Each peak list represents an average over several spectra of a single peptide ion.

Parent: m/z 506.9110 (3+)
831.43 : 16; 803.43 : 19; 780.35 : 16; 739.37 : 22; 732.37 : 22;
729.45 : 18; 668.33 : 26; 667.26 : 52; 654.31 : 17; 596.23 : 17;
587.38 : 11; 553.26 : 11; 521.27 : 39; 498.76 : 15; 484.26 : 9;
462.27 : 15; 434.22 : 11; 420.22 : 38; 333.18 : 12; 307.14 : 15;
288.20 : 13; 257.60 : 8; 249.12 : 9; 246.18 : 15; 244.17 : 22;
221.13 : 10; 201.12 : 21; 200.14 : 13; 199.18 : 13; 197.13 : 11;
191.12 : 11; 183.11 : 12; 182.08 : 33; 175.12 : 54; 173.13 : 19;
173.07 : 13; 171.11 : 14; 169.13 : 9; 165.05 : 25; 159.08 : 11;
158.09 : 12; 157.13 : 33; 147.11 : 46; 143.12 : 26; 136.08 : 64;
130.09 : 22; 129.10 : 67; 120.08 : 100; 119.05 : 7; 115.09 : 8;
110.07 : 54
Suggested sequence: HN(deam)DIDAIAFTGSTR
Reliability: very high, 99%
Mods: deamidation on N2
Monoisotopic mass: 1517.7110 Da
Matched intensity: 37%
Bond coverage: 7 of 13
Protein: NADP/NAD-dependent aldehyde dehydrogenase PuuC (puuC, P23883)
Order taken from the database: H1-D5, G11-T13
Fragment ions:
Imm-H: 110.07
Imm-F: 120.08
y1-NH3: 158.09
y1: 175.12
y4: 420.22
y5: 521.27
b5: 596.23
b6: 667.26
y6: 668.33
y7: 739.37
b7: 780.35

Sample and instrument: Taxon: Escherichia coli. Ion dissociation was performed by HCD.